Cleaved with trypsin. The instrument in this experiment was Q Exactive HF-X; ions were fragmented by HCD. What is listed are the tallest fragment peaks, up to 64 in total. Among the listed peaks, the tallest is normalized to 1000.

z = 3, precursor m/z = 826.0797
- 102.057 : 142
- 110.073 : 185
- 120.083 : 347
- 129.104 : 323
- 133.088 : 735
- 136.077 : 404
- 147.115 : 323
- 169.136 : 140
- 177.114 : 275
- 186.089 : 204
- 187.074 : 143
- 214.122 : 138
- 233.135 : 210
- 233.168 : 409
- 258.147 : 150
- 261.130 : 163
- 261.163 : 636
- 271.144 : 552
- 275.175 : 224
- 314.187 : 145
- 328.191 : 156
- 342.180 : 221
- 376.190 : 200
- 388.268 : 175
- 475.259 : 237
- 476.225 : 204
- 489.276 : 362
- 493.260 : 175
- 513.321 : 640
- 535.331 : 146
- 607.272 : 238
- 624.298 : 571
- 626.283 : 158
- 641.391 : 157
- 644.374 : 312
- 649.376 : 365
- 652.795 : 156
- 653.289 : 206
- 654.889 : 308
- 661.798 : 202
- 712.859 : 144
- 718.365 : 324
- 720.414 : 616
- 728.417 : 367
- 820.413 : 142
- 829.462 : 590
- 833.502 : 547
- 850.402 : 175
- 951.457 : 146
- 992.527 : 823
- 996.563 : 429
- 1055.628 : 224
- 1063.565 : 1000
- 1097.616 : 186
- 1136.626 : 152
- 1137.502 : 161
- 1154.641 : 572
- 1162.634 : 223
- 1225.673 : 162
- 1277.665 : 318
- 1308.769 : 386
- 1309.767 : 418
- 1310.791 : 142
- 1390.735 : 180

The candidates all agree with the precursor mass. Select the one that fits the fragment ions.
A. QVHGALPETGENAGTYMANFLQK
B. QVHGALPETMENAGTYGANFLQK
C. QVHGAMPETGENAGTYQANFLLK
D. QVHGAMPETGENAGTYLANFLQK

D. b and y ions that find a matching peak: 6 for A, 7 for B, 13 for C and 17 for D.

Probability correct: 99%
Identified fragments: immonium E 102.057 | immonium H 110.073 | immonium F 120.083 | y1-H2O 129.104 | immonium Y 136.077 | y1 147.115 | y2-NH3 258.147 | y2 275.175 | b9 2+ 476.225 | b5 493.260 | y4 535.331 | b6-NH3 607.272 | b6 624.298 | b12 2+ 626.283 | y5 649.376 | b13-H2O 2+ 652.795 | b13-NH3 2+ 653.289 | b13 2+ 661.798 | y6 720.414 | prec-NH3 3+ 820.413 | y7 833.502 | b8 850.402 | b9 951.457 | y8 996.563 | y9 1097.616 | y10-H2O 1136.626 | b11 1137.502 | y10 1154.641 | y11 1225.673
Likely also present: GVNAPGVAINLPGITEK [z=2] - b3 271.144 | b4 342.180 | y6 644.374 | y10 1055.628 | y13 1308.769